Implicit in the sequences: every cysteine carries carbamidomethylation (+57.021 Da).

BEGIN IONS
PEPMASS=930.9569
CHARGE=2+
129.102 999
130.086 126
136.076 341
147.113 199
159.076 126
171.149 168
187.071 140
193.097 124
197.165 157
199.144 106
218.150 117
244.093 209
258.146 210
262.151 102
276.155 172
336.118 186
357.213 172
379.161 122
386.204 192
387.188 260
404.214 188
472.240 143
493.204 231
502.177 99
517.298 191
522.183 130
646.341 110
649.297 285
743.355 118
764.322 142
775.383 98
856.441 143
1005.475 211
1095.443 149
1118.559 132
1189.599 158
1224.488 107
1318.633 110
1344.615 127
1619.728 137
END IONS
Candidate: KIDDAEALTEEEIQEK
Estimated confidence: 99%
Not ruled out: none
Monoisotopic mass: 1859.9000 Da; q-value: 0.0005; Neutral mass: 1859.899 Da
Peak labels: {"y1-H2O": 129.102, "y1-NH3": 130.086, "y1": 147.113, "DA-CO internal": 159.076, "DA internal": 187.071, "y2-H2O": 258.146, "y2": 276.155, "b3": 357.213, "y3-H2O": 386.204, "y3-NH3": 387.188, "y3": 404.214, "b4": 472.240, "y4": 517.298, "y5": 646.341, "b7": 743.355, "y6": 775.383, "b8": 856.441, "y8": 1005.475, "y9": 1118.559, "y10": 1189.599, "y11": 1318.633, "b12": 1344.615, "y14": 1619.728}

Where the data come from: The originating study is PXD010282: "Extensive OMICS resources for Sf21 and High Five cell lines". Organisms in this study: Spodoptera frugiperda and Trichoplusia ni. The sample: strain: Sf21; material: cells; extract: tryptic peptides, high pH reversed-phase prefractionated; method: MaxQuant Andromeda peak list, HCD FTMS. Digested with trypsin. Peaks come from MaxQuant's processed lists, in which most multiply charged fragments are given as 1+.